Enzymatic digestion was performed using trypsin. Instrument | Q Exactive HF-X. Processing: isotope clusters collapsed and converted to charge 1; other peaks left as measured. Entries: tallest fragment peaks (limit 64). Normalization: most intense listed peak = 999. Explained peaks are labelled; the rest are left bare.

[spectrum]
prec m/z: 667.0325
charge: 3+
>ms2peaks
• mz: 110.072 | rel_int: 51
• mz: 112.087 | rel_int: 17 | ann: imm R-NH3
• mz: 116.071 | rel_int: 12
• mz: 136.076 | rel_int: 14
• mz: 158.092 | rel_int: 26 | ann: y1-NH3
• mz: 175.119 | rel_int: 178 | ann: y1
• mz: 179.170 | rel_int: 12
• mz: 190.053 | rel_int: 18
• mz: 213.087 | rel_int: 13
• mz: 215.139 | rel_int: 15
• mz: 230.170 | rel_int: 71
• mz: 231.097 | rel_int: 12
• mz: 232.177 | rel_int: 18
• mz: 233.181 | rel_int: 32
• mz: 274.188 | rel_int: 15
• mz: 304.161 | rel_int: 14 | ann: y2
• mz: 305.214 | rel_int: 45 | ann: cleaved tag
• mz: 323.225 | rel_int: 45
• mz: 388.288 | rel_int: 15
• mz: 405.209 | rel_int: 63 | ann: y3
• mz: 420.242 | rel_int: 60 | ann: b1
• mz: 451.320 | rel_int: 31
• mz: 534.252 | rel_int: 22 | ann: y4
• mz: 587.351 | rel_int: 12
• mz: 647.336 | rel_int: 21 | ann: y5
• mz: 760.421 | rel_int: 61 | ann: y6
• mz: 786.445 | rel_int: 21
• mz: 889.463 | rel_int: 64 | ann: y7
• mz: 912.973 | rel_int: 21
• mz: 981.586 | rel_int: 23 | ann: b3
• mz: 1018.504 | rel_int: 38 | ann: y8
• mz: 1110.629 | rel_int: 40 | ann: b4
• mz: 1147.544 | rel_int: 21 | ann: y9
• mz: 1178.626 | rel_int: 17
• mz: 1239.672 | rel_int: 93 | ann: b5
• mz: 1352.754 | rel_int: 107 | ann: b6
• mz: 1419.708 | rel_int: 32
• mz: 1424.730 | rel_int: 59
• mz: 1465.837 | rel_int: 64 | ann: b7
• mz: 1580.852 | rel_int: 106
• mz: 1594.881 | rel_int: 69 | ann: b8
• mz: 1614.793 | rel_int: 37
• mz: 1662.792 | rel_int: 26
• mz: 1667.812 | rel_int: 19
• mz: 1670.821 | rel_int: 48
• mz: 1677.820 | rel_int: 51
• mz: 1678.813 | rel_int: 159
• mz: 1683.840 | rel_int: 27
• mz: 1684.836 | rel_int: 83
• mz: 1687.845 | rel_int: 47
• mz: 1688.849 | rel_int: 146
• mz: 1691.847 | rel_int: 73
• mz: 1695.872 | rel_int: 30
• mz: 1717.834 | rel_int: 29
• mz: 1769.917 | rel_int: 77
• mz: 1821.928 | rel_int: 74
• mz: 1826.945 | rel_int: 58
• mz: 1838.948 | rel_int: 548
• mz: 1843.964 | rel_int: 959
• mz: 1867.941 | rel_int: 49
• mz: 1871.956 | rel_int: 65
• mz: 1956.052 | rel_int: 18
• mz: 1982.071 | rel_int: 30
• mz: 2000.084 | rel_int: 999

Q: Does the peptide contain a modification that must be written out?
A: Yes, as follows: a TMTpro tag on the N-terminus and a TMTpro tag on K2.

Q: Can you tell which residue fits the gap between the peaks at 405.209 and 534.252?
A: Gap of 129.043 observed, consistent with residue mass 129.043 for glutamate (E).

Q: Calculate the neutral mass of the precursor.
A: Subtract 1.00728 from the m/z and multiply the result by 3: 1998.076 Da.

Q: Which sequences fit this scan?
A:
* (+304.21)-DK(+304.21)EEELLETER, firm

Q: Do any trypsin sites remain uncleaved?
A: missed=1; after K2.